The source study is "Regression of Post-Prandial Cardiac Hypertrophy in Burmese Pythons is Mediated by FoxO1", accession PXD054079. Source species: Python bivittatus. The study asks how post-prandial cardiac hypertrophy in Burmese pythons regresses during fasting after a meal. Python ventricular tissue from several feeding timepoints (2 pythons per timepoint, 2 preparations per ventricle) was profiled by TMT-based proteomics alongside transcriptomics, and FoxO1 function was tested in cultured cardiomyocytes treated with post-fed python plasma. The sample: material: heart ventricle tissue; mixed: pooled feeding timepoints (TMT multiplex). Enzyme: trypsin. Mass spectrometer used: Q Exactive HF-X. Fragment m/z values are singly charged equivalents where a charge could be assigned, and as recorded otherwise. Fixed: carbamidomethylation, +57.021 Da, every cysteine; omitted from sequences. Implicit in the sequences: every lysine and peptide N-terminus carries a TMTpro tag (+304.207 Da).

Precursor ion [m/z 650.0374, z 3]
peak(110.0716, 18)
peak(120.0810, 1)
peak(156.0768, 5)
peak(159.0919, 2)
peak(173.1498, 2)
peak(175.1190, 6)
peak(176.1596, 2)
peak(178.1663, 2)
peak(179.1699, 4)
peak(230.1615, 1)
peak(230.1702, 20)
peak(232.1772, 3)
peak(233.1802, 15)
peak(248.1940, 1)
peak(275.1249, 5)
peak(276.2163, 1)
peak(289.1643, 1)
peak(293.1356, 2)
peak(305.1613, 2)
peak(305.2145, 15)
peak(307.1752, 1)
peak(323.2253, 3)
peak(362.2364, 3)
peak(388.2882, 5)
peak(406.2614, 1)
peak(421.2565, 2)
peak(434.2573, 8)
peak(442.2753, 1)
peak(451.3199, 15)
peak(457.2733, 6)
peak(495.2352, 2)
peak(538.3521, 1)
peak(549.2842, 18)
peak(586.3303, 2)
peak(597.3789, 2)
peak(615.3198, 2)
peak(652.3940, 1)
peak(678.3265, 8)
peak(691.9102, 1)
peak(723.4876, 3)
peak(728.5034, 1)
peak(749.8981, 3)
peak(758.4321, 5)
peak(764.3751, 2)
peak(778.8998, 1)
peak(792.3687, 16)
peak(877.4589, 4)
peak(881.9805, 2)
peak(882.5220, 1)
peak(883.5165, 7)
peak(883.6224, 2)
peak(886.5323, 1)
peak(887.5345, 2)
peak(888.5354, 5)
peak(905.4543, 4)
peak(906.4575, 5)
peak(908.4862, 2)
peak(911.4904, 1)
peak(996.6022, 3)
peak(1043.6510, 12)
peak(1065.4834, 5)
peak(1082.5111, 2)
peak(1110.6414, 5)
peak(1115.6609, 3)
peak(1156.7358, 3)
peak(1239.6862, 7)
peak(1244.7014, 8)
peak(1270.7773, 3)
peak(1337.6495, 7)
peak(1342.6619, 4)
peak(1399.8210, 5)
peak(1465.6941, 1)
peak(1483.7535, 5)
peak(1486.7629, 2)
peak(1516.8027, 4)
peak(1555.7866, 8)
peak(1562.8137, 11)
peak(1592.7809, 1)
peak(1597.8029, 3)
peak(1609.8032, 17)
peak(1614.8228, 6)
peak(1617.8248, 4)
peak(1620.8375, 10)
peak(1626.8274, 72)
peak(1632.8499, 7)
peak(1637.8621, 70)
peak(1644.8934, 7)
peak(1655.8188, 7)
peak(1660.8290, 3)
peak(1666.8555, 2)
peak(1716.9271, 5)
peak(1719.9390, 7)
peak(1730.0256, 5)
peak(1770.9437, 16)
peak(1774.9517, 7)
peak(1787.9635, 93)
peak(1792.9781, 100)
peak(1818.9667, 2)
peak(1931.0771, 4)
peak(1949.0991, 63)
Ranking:
  EDENICKK [90%]
Chemical formula: C65[13C]21H145N15[15N]6O26S | Explained intensity: 15% | Bond coverage: 7 of 7 | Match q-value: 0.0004 | Protein match: Complement C3 (C3, A0A9F2KVZ1) | Residues: 1342-1349 | Organism: Python bivittatus | Precursor neutral mass: 1947.090 Da | Order not fixed by the main ion series: none
Peak identities: b2 549.2842; b4 792.3687; y1 451.3199; cleaved tag 305.2145; y3 1043.6510; b3 678.3265; b1 434.2573; b6 1065.4834; b5 isotope 906.4575; y6 1399.8210; b5 905.4543; a5 877.4589; y5 1270.7773; y4 1156.7358; a4 764.3751; y2 883.6224; a1 406.2614